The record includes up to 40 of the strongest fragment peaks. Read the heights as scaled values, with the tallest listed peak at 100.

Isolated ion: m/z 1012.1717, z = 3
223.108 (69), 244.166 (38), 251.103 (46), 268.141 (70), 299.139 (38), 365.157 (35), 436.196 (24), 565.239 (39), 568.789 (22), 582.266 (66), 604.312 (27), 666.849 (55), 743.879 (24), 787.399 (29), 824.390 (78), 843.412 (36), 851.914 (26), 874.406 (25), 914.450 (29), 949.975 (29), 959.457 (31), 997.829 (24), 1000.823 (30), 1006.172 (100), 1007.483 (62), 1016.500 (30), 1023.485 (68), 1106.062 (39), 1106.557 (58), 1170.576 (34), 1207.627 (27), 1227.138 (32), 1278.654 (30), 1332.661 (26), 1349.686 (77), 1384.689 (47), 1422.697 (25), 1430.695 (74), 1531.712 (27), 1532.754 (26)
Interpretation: (pyro)-QRNAELEAQLAAAHSEASGLLTASGERDR
Certainty: 99%
Elemental formula: C124H204N42O47
Cleavages seen: 14 of 28
Protein: Putative Outer membrane protein, OmpA/MotB family (NITMOv2_0198, A0A0K2G6R5)
Location: 170-198
Species: Nitrospira moscoviensis
Assigned peaks: {"b2": 268.141, "b3-NH3": 365.157, "b4-NH3": 436.196, "b5-NH3": 565.239, "b10++": 568.789, "b5": 582.266, "b11++": 604.312, "y13++": 666.849, "b14++": 743.879, "b15++": 787.399, "b7": 824.390, "y16++": 843.412, "b16++": 851.914, "y8-NH3": 874.406, "y18++": 914.450, "y19++": 949.975, "b19++": 959.457, "p-H2O+++": 1006.172, "b20-NH3++": 1007.483, "b9": 1023.485, "y22++": 1106.062, "y22++ M+1": 1106.557, "y23++": 1170.576, "b11": 1207.627, "y24++": 1227.138, "b12": 1278.654, "b13": 1349.686, "b28++": 1430.695, "y15-NH3": 1531.712}

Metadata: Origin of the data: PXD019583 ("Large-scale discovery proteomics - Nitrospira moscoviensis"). Origin (species): Nitrospira moscoviensis. Sample details: strain: M-1; genome: NZ_CP011801.1; material: cells; medium: NOB mineral salts medium with nitrite; setting: membrane bioreactor, steady state; extract: membrane protein fraction (DDM solubilised). Enzymatic digestion was performed using trypsin. Source instrument: Q Exactive.